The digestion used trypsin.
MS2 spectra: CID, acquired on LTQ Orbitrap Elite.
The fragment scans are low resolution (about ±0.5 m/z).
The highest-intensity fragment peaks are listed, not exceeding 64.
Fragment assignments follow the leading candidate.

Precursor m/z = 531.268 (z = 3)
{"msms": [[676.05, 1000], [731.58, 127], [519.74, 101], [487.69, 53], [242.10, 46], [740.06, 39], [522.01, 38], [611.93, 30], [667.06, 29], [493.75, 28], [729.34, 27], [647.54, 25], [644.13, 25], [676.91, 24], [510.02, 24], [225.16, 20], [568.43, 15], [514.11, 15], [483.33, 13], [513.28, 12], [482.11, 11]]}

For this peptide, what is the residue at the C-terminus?
K, that is, lysine.

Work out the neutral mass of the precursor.
Using (m/z − 1.00728) × 3, the mass is 1590.782 Da.

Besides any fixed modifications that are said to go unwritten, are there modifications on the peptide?
Yes, modified as follows: oxidation on M12.

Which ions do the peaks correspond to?
729.34 y7+
611.93 y12++
647.54 y13++ +A
676.05 y14++ +G
740.06 y15++ +Q
493.75 y15+++
242.10 b2+ +LQ
731.58 y15-NH3++
225.16 b2-NH3+

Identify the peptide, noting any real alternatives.
LQGASGIHVGTM[Oxidation]GYGK (99%)